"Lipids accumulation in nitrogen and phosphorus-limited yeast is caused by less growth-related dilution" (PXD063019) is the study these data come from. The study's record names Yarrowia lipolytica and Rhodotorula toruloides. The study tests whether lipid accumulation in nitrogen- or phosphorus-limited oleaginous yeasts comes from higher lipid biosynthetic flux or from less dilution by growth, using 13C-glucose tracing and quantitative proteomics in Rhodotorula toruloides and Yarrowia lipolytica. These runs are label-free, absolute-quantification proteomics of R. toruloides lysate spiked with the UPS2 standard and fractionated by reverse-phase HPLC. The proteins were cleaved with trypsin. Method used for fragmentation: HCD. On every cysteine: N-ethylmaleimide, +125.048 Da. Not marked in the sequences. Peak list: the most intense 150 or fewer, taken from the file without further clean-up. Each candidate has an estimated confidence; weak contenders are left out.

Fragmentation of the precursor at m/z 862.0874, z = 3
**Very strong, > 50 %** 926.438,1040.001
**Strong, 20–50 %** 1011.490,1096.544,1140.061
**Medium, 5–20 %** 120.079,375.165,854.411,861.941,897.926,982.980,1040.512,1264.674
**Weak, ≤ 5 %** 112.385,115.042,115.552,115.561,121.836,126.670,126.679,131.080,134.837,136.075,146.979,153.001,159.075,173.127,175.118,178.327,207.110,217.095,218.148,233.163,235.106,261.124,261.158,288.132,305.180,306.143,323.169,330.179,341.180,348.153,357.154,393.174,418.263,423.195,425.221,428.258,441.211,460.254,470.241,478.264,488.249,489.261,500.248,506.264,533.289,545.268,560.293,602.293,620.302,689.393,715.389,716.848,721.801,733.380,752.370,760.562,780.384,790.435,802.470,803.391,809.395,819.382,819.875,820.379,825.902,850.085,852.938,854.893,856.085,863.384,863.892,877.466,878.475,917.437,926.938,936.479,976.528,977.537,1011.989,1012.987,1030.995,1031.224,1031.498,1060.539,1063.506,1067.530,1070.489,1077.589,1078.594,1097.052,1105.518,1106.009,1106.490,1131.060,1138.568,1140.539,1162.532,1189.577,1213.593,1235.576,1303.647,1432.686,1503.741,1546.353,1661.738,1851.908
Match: SAFSLGGLGSGFAENEEELRDLSAK [0.99]
PTMs: none
Precursor mass error: -1.9 ppm
Matched intensity: 74%
Cleavages seen: 19 of 24
Measured neutral mass: 2583.240 Da
Stretches of unproven order: S1-A2, N15-E18, A24-K25
Explained peaks:
218.148,y2 +AK
305.180,y3 +S
418.263,y4 +L
533.289,y5 +D
689.393,y6 +R
802.470,y7 +L
1303.647,y11
1432.686,y12 +E
716.848,y12++
752.370,y13++ +A
825.902,y14++ +F
854.411,y15++ +G
897.926,y16++ +S
926.438,y17++ +G
982.980,y18++ +L
1011.490,y19++ +G
1040.001,y20++ +G
1096.544,y21++ +L
1140.061,y22++ +S
1213.593,y23++ +F
809.395,y23+++
159.075,b2 +SA
306.143,b3 +F
393.174,b4 +S
506.264,b5 +L
620.302,b7 +GG
733.380,b8 +L
1140.539,b22++
917.437,y17-H2O++
1030.995,y20-H2O++
1131.060,y22-H2O++
288.132,b3-H2O
375.165,b4-H2O
488.249,b5-H2O
545.268,b6-H2O
602.293,b7-H2O
131.080,a2
478.264,a5
856.085,precursor-H2O+++
207.110,internal FS-CO
217.095,internal FS-H2O
235.106,internal FS
348.153,internal FAE
120.079,F immonium
926.938,y17++ isotope
1011.989,y19++ isotope
1031.498,y20-H2O++ isotope
1040.512,y20++ isotope
1097.052,y21++ isotope